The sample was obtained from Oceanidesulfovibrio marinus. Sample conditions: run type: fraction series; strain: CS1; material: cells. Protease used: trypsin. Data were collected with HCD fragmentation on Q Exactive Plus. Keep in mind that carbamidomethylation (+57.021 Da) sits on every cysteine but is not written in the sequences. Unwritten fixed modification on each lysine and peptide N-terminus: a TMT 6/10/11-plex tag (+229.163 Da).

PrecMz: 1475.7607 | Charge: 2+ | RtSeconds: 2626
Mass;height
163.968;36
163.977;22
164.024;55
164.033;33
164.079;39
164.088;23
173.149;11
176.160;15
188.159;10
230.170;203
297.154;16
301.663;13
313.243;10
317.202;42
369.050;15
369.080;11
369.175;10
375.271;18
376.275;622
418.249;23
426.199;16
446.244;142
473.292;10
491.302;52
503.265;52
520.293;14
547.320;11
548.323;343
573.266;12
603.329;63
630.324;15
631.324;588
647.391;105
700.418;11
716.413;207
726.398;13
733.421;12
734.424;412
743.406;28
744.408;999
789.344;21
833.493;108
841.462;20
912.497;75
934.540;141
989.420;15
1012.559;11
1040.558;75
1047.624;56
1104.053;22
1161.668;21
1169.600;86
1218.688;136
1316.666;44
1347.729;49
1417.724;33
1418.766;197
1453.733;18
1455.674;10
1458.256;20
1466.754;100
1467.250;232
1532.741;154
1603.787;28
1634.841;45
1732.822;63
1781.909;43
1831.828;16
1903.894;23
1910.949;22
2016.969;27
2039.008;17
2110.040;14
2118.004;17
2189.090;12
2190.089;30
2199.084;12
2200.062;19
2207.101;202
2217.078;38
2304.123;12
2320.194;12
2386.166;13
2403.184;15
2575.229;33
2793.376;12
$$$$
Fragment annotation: whole tag at 230.170 | int PAQ at 297.154 | b1 at 317.202 | y1 at 376.275 | a2 at 418.249 | int PAQE at 426.199 | b2 at 446.244 | y2-H2O at 473.292 | y2 at 491.302 | b3 at 503.265 | y3 at 548.323 | int PAQEF at 573.266 | a4 at 603.329 | b4 at 631.324 | y4 at 647.391 | y5-H2O at 716.413 | b5-H2O at 726.398 | y5 at 734.424 | b5 at 744.408 | y6 at 833.493 | b6 at 841.462 | b7 at 912.497 | y7 at 934.540 | a8 at 1012.559 | b8 at 1040.558 | y8 at 1047.624 | y19(2+) at 1104.053 | y9 at 1161.668 | b9 at 1169.600 | y10 at 1218.688 | b10 at 1316.666 | y11 at 1347.729 | b11 at 1417.724 | y12 at 1418.766 | precursor-H2O(2+) at 1466.754 | precursor-NH3(2+) at 1467.250 | b12 at 1532.741 | b13 at 1603.787 | y14 at 1634.841 | b14 at 1732.822 | y15 at 1781.909 | b16 at 1903.894 | y16 at 1910.949 | b17 at 2016.969 | y17 at 2039.008 | y18 at 2110.040 | b18 at 2118.004 | y19-H2O at 2189.090 | y19-NH3 at 2190.089 | b19-H2O at 2199.084 | b19-NH3 at 2200.062 | y19 at 2207.101 | b19 at 2217.078 | b20 at 2304.123 | y20 at 2320.194 | b21-NH3 at 2386.166 | b21 at 2403.184 | b23 at 2575.229
Peptide: SEGQIPAQEFTDAEGNLTVSVGDK (99%)
Modifications: only the fixed ones; Formula: C121[13C]8H206N30[15N]2O46; Precursor error: +3.2 ppm; Backbone bonds with an ion: 23 of 23; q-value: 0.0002; Organism: Oceanidesulfovibrio marinus